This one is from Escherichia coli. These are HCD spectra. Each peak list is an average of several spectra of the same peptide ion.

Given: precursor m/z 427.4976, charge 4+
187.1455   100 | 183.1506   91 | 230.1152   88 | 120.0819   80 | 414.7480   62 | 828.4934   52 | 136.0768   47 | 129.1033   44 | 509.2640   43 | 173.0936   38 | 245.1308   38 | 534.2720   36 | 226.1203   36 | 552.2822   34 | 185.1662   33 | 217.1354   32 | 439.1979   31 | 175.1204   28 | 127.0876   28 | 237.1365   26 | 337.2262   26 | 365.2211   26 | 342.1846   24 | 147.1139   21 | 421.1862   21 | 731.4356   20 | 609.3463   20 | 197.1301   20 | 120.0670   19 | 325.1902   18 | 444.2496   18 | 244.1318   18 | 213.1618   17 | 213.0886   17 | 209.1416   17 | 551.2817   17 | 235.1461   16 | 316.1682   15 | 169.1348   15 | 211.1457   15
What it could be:
- HVDSLITIPN(deam)DKLLK (prob. 0.99)
Modifications: deamidation on N10
Share of listed intensity explained: 34%
From protein: Cell division protein FtsZ (ftsZ, P0A9A6)
Position in protein: 156-170
Matched peaks:
129.1033: y1-H2O
147.1139: y1
187.1455: y3++
209.1416: a2
237.1365: b2
414.7480: y7++
421.1862: b4-H2O
439.1979: b4
534.2720: b5-H2O
552.2822: b5
731.4356: y6
828.4934: y7